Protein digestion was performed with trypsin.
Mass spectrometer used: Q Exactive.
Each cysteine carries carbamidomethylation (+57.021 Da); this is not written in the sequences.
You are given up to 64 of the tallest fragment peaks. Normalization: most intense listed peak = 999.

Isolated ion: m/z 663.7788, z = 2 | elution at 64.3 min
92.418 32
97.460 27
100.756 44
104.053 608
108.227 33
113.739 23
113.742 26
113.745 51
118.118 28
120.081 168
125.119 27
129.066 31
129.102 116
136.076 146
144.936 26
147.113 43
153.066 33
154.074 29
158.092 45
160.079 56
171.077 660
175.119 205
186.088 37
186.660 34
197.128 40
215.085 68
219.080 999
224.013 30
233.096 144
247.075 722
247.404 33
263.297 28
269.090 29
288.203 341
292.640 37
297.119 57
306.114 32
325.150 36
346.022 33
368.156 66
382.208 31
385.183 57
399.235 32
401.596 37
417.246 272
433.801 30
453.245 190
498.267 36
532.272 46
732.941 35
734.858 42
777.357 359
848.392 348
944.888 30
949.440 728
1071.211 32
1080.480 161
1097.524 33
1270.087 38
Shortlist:
#1 DMMTANMDELR (confidence 0.99)
Chemical formula: C51H87N15O20S3 | Monoisotopic mass: 1325.5414 Da | Mass error: +1.2 ppm | Explained intensity: 66% | Measured neutral mass: 1325.543 Da | Order not fixed by the main ion series: D1-M2, N6-M7
Annotated peaks:
imm M	104.053
y1-17	158.092
y1	175.119
int. AN	186.088
int. MT-18	215.085
a2	219.080
int. MT	233.096
b2	247.075
y2	288.203
y3-18	399.235
y3	417.246
y4	532.272
y6	777.357
y7	848.392
y8	949.440
y9	1080.480